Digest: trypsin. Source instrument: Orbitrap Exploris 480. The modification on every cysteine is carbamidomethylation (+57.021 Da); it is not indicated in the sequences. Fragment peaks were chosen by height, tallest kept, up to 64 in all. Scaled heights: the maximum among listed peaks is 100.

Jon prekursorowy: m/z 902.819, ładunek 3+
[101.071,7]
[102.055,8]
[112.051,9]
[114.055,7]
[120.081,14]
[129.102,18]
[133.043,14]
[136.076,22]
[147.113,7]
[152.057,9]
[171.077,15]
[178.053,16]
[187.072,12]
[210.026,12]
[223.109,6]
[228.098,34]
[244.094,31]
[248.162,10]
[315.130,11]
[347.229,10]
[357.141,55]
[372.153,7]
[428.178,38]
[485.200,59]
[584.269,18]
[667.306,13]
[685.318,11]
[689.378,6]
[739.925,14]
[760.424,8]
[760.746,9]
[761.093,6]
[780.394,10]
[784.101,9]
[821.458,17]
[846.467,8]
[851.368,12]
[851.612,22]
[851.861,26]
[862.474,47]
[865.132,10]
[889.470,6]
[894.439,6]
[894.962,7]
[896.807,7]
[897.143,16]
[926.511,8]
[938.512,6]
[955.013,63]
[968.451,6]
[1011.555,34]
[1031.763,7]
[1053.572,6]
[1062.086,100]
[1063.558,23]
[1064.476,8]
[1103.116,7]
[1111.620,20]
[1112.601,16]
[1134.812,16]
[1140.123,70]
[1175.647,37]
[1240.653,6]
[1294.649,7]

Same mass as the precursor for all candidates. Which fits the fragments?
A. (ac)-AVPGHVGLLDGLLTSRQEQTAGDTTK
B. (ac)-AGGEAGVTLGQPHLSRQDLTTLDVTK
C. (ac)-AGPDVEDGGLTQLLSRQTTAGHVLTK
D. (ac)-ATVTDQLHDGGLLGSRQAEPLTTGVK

B; (ac)-AGGEAGVTLGQPHLSRQDLTTLDVTK.

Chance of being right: 0.99
Peak labels: 1062.086 y19++, 1140.123 y21++, 955.013 y17++, 485.200 b6, 357.141 b4, 862.474 y15++, 428.178 b5, 1175.647 y22++, 228.098 b3, 1011.555 y18++, 244.094 internal QD, 1111.620 y20++, 129.102 y1-H2O, 584.269 b7, 897.143 p-H2O+++ isotope, 171.077 b2, 667.306 b8-H2O, 187.072 internal GE, 685.318 b8, 315.130 internal GGEA, 865.132 y25+++, 248.162 y2, 347.229 y3, 780.394 b9-H2O, 102.055 imm. E, 926.511 y16++, 114.055 b1, 896.807 p-H2O+++, 101.071 imm. Q, 147.113 y1, 1053.572 y19-NH3++